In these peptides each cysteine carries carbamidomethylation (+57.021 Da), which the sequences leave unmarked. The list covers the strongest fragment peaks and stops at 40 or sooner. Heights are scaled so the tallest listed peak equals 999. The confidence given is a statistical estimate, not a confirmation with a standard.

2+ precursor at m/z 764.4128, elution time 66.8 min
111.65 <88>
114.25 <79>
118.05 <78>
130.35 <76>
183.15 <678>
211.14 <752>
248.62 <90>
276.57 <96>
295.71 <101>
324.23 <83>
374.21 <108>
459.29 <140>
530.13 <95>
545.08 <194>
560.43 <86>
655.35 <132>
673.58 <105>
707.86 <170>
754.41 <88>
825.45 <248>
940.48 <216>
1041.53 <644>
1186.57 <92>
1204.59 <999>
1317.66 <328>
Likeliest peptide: LPIYTDAVVFAYR
Certainty: almost certain, 99%
Formula: C74H110N16O19; Explained intensity: 79%; Bonds covered: 8 of 12; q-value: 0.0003; From protein: Myosin heavy chain, striated muscle-like isoform X1 (LOC116299520, A0A6P8IE54); Residues whose order the peaks leave open: V9-R13
Peak assignments:
  655.35 y(5)
  754.41 y(6)
  825.45 y(7)
  940.48 y(8)
  1041.53 y(9)
  1204.59 y(10)
  1317.66 y(11)
  707.86 y(12) 2+
  211.14 b(2)
  324.23 b(3)
  1186.57 y(10)-H2O
  183.15 a(2)
  374.21 internal PIY

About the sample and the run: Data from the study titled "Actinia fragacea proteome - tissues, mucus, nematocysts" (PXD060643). This sample is of Actinia fragacea origin. The peptides result from digestion with trypsin. MS/MS acquired on Q Exactive HF.